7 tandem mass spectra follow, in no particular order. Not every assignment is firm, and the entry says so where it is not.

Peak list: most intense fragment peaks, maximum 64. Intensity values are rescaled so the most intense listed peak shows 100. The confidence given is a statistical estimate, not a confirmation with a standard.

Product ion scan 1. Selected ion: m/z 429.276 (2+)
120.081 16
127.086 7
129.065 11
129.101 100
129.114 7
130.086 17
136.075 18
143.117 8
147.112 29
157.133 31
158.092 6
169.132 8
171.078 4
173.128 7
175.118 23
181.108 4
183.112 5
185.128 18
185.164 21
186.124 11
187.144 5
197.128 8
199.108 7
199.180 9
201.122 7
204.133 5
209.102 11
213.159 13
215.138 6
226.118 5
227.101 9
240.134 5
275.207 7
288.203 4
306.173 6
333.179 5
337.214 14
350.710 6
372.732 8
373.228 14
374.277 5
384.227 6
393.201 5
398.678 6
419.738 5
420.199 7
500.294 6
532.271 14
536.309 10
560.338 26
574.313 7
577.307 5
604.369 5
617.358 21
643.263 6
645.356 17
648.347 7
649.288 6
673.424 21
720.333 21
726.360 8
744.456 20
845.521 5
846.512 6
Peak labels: y1 +K = 147.11, y2 +K = 275.21, y3 +V = 374.28, y5 +GE = 560.34, y6 +I = 673.42, y6^2+ = 337.21, y7 +A = 744.46, y7^2+ = 372.73, b2 +LA = 185.13, y1-H2O = 129.10, y1-NH3 = 130.09, a2 = 157.13
ID: LAIGEVKK
Confidence: fairly confident
Other possibilities: none

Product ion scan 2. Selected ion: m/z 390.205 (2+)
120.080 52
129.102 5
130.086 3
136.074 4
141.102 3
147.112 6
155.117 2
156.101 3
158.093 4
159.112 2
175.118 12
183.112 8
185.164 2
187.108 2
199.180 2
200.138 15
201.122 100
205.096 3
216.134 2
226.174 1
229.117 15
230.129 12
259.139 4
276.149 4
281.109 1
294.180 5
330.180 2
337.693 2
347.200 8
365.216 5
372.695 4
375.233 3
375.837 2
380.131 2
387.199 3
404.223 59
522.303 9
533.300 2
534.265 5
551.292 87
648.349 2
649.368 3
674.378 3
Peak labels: y1 +R = 175.12, y3 +AT = 347.20, y4 +G = 404.22, y5 +F = 551.29, y5^2+ = 276.15, b2 +DL = 229.12, y1-NH3 = 158.09, y2-NH3 = 259.14, y4-NH3 = 387.20, y5-NH3 = 534.27, a2 = 201.12, int(FG) = 205.10, Imm-F = 120.08
ID: DLFGATR
Confidence: leaning
Other possibilities: none

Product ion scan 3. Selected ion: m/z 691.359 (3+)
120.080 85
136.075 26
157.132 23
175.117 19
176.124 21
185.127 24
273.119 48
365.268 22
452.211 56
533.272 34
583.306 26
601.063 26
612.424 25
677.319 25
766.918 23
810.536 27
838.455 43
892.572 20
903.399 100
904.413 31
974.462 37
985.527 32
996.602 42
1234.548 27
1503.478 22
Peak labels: y1 +R = 175.12, y5 = 677.32, y7 +PE = 903.40, y7^2+ = 452.21, y8 +A = 974.46, b5 = 583.31, b8 +AAL = 838.46, b9 +F = 985.53, Imm-F = 120.08
ID: ELDKPAALFIAPEEFEPR
Confidence: fairly confident
Other possibilities: none

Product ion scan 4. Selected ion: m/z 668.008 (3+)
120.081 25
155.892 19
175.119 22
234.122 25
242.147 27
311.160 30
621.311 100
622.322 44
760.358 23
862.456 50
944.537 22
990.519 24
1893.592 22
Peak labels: y1 +R = 175.12, y4 +PYW = 621.31, y4^2+ = 311.16, y6 +QL = 862.46, y8 +GA = 990.52, b2 +IQ = 242.15
ID: IQEIVDEANGAQLPYWR
Confidence: fairly confident
Other possibilities: none

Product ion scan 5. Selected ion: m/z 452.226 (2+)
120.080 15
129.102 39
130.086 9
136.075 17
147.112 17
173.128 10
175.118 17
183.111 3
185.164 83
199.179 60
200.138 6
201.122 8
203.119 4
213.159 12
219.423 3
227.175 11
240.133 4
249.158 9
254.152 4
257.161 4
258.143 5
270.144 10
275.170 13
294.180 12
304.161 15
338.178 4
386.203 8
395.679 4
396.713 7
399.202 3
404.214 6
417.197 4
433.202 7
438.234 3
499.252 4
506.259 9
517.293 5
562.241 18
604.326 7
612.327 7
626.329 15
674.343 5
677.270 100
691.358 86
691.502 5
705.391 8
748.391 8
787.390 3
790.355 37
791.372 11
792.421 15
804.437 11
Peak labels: y1 +R = 175.12, y2 +E = 304.16, y3 +E = 433.20, y4 +E = 562.24, y5 +D = 677.27, y6 +L = 790.36, y6^2+ = 395.68, b2 +LL = 227.18, a2 = 199.18
ID: LLDEEER
Confidence: confident
Other possibilities: none

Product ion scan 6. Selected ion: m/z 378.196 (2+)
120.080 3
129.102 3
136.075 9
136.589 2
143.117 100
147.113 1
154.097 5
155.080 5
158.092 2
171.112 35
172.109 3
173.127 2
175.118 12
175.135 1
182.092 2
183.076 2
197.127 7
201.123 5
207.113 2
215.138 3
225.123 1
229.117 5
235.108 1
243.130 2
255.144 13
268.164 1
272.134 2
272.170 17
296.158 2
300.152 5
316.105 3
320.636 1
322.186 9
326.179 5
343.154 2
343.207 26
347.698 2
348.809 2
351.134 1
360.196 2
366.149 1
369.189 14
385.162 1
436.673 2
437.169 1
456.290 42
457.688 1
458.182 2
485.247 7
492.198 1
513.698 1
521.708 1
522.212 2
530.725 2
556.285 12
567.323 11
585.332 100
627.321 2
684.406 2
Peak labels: nothing assigned
ID: no reliable match

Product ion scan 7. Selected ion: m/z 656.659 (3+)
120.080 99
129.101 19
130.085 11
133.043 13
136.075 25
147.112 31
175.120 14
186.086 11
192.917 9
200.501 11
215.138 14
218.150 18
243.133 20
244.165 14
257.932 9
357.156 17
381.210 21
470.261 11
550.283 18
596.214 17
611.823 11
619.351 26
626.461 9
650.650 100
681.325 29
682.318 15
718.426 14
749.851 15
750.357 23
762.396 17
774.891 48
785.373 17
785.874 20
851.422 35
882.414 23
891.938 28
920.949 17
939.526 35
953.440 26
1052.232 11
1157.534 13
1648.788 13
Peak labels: y1 +K = 147.11, y2 +A = 218.15, y3 +Y = 381.21, y6 +DNA = 681.33, y8 +GL = 851.42, y14^2+ = 774.89, y16^2+ +SF = 891.94, b2 +QG = 186.09, y1-H2O = 129.10, y1-NH3 = 130.09, b8-NH3 = 882.41, b9-NH3 = 953.44, b11-NH3 = 1157.53, b14-H2O^2+ = 749.85, b14-NH3^2+ = 750.36, b15-H2O^2+ = 785.37, b15-NH3^2+ = 785.87, p-H2O^3+ = 650.65, Imm-F = 120.08, Imm-Y = 136.08
ID: QGSFPRPEAFGLDNAYAK
Confidence: fairly confident
Other possibilities: none

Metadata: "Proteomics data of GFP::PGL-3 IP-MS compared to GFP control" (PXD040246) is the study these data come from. Species: Caenorhabditis elegans. Recorded for this sample: material: embryos; treatment: heat stress (26 °C); extract: GFP-Trap immunoprecipitation. The sample was digested using trypsin. Mass spectrometer Orbitrap Exploris 480, fragmentation HCD.